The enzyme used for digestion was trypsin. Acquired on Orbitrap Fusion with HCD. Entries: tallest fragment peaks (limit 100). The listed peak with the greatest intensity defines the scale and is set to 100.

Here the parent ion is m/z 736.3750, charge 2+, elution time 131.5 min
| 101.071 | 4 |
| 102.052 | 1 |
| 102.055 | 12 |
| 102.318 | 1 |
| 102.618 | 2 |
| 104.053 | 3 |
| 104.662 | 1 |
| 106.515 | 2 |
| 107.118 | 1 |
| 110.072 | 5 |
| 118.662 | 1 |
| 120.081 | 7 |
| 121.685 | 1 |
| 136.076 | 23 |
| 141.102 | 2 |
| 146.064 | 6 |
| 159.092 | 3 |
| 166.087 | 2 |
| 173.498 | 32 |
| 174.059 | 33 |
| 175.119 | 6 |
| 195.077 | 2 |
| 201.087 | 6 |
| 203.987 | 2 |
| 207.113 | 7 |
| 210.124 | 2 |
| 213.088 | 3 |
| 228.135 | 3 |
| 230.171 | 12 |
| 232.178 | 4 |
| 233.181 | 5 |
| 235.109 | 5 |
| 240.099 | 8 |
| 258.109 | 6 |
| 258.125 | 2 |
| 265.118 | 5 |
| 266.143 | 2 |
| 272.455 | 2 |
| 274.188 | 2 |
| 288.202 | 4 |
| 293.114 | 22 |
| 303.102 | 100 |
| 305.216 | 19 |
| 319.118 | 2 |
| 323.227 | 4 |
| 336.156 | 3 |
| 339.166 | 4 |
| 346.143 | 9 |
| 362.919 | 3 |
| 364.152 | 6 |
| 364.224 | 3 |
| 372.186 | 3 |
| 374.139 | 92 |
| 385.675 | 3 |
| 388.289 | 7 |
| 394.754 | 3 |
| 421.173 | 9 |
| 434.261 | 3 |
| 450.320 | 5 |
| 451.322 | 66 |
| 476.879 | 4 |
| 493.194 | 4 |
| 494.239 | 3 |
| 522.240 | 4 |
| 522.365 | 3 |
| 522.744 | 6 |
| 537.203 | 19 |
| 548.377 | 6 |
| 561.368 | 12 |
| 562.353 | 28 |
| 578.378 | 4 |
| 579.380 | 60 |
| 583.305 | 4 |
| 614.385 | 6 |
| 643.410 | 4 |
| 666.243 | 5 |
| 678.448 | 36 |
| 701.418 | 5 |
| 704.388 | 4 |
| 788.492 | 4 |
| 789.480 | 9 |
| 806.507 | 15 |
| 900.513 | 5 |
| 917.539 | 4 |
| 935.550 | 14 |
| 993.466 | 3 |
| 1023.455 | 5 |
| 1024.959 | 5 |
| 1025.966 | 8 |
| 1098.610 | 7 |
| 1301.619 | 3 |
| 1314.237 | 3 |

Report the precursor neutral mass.
It comes to 1470.735 Da, via (m/z − 1.00728) × 2.

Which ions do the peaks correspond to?
y1 +K[+304.2071] at 451.322, y2 +Q at 579.380, y3 +V at 678.448, y4 +Q at 806.507, y5 +E at 935.550, y6 +Y at 1098.610, b1 +[+42.0106]-M at 174.059, b2 +E at 303.102, b3 +A at 374.139, b4 +Y at 537.203, b5 +E at 666.243, y2-H2O at 561.368, y2-NH3 at 562.353, y4-H2O at 788.492, y4-NH3 at 789.480, y5-H2O at 917.539, a1 at 146.064, a3 at 346.143, internal EA at 201.087, internal AY-CO at 207.113, internal QV at 228.135, internal AY at 235.109, internal EQ-H2O at 240.099, internal EQ at 258.109, internal YE-CO at 265.118, internal YE at 293.114, internal EAY at 364.152, internal YEQ at 421.173, internal EAYE at 493.194, immonium Q at 101.071, immonium E at 102.055, immonium M at 104.053, immonium Y at 136.076, whole tag at 305.216

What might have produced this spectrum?
[+42.0106]-MEAYEQVQK[+304.2071] - 0.99

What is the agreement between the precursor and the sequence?
Theoretical m/z 736.3747; mass error +0.4 ppm.